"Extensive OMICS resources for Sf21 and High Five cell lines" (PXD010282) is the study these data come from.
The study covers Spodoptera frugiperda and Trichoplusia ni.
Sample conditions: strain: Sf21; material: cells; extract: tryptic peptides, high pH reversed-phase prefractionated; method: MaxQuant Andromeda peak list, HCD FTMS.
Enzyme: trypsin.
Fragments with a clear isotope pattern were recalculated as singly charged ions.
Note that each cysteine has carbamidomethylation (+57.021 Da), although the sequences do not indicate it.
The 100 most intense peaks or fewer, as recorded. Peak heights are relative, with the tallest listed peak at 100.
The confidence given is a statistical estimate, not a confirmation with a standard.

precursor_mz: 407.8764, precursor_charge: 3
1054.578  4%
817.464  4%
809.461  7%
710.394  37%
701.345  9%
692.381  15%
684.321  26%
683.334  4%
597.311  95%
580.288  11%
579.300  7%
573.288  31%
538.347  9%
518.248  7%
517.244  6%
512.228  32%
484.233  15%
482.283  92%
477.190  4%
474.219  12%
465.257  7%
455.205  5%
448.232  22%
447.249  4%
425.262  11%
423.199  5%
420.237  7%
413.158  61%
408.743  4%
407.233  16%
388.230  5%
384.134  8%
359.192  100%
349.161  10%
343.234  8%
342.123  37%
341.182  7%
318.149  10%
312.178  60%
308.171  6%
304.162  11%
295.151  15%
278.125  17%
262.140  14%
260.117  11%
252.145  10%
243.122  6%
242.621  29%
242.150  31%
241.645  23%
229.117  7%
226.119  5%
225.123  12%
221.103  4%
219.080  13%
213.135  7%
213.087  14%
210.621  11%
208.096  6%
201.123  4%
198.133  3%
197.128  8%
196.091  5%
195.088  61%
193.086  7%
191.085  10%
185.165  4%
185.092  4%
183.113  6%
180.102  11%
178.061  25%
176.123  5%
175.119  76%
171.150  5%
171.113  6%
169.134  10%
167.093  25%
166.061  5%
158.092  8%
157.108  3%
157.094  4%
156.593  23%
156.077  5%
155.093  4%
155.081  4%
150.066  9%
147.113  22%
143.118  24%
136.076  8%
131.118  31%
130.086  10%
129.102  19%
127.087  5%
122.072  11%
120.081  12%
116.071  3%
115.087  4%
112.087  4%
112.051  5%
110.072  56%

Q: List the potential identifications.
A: {"GHM(ox)AVLDGLHR": 0.99}

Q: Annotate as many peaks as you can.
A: 110.072 (H immonium); 112.087 (R-NH3 immonium); 143.118 (internal AV-CO); 156.593 (y2^2); 157.094 (y2^2 iso1); 157.108 (y1-H2O); 158.092 (y1-NH3); 167.093 (a2); 171.113 (internal AV); 175.119 (y1); 176.123 (y1 iso1); 191.085 (internal M(ox)A-CO); 195.088 (b2); 196.091 (b2 iso1); 201.123 (internal LD-CO); 213.135 (y3^2); 219.080 (internal M(ox)A); 229.117 (internal LD); 241.645 (y4^2); 278.125 (b3-CH4SO); 295.151 (y2-NH3); 308.171 (internal GLH); 312.178 (y2); 318.149 (internal M(ox)AV); 342.123 (b3); 349.161 (b4-CH4SO); 413.158 (b4); 423.199 (internal DGLH); 425.262 (y3); 448.232 (b5-CH4SO); 455.205 (internal HM(ox)AV); 465.257 (y4-NH3); 482.283 (y4); 484.233 (a5); 512.228 (b5); 579.300 (y5-H2O); 580.288 (y5-NH3); 597.311 (y5); 692.381 (y6-H2O); 710.394 (y6); 809.461 (y7)

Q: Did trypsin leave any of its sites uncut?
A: Count: 0.